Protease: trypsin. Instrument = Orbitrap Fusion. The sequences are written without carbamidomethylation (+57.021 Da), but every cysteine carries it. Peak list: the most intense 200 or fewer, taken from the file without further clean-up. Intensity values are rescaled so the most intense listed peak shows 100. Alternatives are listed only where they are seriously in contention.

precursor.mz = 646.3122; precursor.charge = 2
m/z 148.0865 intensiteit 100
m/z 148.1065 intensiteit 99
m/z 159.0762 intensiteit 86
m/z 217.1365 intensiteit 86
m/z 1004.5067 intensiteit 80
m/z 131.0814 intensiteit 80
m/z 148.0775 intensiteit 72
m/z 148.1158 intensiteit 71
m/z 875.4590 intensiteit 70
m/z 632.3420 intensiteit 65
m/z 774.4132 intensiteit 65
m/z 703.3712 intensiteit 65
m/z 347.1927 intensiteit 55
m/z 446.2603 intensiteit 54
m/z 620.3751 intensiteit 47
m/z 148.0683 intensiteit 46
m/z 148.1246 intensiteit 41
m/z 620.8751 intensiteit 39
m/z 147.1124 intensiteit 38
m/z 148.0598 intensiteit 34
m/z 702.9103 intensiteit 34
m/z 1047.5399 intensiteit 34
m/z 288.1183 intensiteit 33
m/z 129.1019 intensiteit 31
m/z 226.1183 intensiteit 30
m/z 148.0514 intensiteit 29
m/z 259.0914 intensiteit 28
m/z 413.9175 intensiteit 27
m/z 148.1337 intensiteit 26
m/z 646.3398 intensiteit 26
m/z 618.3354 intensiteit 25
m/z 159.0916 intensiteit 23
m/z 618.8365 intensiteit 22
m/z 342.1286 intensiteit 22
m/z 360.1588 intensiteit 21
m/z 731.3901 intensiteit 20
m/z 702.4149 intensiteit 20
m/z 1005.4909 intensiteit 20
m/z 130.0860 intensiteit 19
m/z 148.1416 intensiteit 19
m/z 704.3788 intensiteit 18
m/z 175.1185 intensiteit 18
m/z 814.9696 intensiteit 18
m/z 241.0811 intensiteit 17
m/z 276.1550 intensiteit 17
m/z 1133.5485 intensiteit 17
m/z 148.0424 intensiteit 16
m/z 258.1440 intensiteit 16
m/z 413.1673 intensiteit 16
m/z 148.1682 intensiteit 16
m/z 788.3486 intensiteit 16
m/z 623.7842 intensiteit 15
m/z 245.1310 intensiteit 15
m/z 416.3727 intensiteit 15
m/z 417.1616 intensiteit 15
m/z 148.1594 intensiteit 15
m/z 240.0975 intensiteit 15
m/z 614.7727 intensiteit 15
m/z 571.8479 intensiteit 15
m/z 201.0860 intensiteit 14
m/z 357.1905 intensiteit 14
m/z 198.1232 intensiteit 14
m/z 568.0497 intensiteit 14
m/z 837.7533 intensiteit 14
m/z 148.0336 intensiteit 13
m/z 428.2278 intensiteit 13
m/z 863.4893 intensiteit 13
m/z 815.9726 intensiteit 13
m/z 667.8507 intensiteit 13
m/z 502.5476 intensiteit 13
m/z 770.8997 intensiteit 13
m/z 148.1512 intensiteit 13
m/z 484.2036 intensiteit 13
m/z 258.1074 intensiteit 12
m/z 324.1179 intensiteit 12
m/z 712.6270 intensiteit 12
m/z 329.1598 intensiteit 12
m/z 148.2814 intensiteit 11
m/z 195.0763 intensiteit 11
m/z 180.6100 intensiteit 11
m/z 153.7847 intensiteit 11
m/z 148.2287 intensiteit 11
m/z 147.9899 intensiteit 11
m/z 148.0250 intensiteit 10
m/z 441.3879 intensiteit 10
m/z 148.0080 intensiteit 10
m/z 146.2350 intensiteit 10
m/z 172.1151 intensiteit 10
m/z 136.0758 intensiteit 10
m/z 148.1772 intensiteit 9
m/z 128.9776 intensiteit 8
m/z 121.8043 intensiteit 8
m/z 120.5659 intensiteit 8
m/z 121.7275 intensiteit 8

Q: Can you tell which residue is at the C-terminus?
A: Residue: lysine (K).

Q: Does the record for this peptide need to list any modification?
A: Nope.

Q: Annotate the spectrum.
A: 147.1124 -> y(1) | 276.1550 -> y(2) | 347.1927 -> y(3) | 446.2603 -> y(4) | 632.3420 -> y(5) | 703.3712 -> y(6) | 774.4132 -> y(7) | 875.4590 -> y(8) | 1004.5067 -> y(9) | 1133.5485 -> y(10) | 159.0762 -> b(2) | 288.1183 -> b(3) | 417.1616 -> b(4) | 129.1019 -> y(1)-H2O | 130.0860 -> y(1)-NH3 | 258.1440 -> y(2)-H2O | 131.0814 -> a(2) | 329.1598 -> internal AAW | 357.1905 -> internal AWV | 428.2278 -> internal AAWV | 159.0916 -> W immonium | 704.3788 -> y(6) 13C

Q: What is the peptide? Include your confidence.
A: {"SAEETAAWVAEK": "99%"}

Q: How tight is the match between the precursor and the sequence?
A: We calculate m/z 646.3119, so the error is +0.5 ppm.

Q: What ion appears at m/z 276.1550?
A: Ion y(2) is the peak at m/z 276.1550: the last 2 residues (EK), charge 1+.

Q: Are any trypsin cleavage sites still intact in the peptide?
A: Missed sites: 0.

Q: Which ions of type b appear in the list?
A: b2, b3 and b4.